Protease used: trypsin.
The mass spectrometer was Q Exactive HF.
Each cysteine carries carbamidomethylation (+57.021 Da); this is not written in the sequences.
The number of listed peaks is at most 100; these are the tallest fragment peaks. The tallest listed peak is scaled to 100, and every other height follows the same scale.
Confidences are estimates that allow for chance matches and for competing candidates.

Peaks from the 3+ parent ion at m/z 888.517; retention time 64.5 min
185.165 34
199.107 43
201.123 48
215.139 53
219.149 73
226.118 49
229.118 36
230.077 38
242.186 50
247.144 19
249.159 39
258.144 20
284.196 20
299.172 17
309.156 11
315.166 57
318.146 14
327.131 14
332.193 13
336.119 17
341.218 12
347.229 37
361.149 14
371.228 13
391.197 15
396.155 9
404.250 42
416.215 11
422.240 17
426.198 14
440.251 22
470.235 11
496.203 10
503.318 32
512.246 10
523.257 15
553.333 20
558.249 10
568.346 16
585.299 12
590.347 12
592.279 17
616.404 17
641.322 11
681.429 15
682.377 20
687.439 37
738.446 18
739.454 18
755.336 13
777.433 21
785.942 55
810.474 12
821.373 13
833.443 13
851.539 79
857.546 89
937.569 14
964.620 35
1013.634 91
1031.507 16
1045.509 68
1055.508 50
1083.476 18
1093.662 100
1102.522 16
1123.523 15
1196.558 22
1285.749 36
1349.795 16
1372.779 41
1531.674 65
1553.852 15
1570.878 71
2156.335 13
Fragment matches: 404.250 y4; 503.318 y5; 616.404 y6; 687.439 y7; 857.546 y9; 1013.634 y11; 1285.749 y14; 1372.779 y15; 1570.878 y17; 785.942 y17++; 284.196 b3; 738.446 b8; 851.539 b9; 964.620 b10; 1093.662 b11; 1553.852 y17-NH3; 777.433 y17-NH3++; 226.118 internal PGA; 258.144 internal TGV; 315.166 internal TGVG; 341.218 internal VGLA; 371.228 internal ALVS; 440.251 internal PGATI; 553.333 internal PGATII; 558.249 internal PTSGNT
Interpretation: GILKPGATIIEPTSGNTGVGLALVSAVK (65%); else GLLKPGATIIEPTSGNTGVGLALVSAVK (20%)
I/L variants: identical fragment masses.
Neutral mass: 2662.529 Da